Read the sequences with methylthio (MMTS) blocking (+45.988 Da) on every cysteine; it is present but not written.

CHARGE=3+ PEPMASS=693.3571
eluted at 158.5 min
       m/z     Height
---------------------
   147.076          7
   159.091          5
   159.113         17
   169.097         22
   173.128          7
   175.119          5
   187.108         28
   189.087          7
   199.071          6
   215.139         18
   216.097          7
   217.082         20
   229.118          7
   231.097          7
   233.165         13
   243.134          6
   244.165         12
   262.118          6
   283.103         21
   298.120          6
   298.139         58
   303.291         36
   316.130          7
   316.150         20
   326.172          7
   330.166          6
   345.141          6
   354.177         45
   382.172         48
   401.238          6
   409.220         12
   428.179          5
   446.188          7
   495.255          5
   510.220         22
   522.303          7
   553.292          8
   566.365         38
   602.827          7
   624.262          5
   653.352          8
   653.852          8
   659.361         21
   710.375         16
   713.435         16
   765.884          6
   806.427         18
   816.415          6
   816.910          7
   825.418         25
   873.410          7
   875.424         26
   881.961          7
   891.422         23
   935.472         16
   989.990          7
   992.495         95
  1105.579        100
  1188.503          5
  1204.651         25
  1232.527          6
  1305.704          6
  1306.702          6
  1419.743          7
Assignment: VSEITENTVLGEFHLFSR (very strong, 99%)
Formula: C93H144N24O30
Monoisotopic mass: 2077.0480 Da
Precursor error: +0.7 ppm
Matched intensity: 63%
Protein: Protein TASOR (Tasor, Q69ZR9)
Position in protein: 968-985
Precursor neutral mass: 2077.049 Da
Residues the ladder does not order: T5-E6, F16-S17
Identified fragments: 159.113 a2; 169.097 b2-H2O; 175.119 y1; 187.108 b2; 189.087 SE-CO internal; 199.071 SE-H2O internal; 215.139 IT internal; 216.097 NT internal; 217.082 SE internal; 231.097 TE internal; 243.134 EI internal; 298.139 b3-H2O; 316.150 b3; 330.166 SEI internal; 345.141 TEN internal; 409.220 y3; 446.188 TENT internal; 522.303 y4; 553.292 y9(2+); 602.827 y10(2+); 653.352 y11(2+); 653.852 y11(2+) isotope; 659.361 y5; 710.375 y12(2+); 765.884 y13-H2O(2+); 806.427 y6; 816.415 y14-H2O(2+); 816.910 y14-NH3(2+); 825.418 y14(2+); 881.961 y15(2+); 935.472 y7; 989.990 y17(2+); 992.495 y8; 1105.579 y9; 1204.651 y10; 1305.704 y11; 1306.702 y11 isotope; 1419.743 y12

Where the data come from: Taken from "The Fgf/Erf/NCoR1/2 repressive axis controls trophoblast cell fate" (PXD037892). The material is from Mus musculus. The proteins had been digested by trypsin. Fragmented using HCD.